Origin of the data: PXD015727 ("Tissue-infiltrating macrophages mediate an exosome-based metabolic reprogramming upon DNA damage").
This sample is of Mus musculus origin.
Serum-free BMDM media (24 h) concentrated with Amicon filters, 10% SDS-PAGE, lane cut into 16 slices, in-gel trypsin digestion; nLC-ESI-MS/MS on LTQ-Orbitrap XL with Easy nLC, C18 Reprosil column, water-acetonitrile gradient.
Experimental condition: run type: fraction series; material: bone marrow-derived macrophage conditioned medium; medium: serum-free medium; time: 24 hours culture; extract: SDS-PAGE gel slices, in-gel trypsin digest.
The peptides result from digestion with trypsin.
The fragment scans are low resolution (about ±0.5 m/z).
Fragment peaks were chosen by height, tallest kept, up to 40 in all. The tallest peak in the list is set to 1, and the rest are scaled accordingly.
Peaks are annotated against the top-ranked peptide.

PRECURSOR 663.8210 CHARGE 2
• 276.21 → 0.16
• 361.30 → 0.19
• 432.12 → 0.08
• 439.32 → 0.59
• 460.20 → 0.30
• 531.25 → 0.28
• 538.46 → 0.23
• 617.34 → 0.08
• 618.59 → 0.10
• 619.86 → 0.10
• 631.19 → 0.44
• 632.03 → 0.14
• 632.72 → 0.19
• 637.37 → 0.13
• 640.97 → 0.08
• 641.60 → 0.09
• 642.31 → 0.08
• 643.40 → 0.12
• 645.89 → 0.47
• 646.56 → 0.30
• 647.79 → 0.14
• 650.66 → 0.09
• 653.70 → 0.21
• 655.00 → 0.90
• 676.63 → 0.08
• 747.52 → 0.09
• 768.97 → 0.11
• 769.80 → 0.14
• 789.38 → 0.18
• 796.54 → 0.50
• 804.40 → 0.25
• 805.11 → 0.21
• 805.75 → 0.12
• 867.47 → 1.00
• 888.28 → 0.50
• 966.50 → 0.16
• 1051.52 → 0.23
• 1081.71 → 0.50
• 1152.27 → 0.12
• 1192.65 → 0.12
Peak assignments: 276.21 is y2+, 361.30 is b3+, 439.32 is y3+, 460.20 is b4+, 531.25 is b5+, 538.46 is y4+, 642.31 is b6-H2O+, 655.00 is prec-H2O++, 789.38 is b7+, 796.54 is y6+, 867.47 is y7+, 966.50 is y8+, 1051.52 is b9+, 1081.71 is y9+
Peptide candidates: {"[+57.0215]-STDVAEEVYTR": 0.70}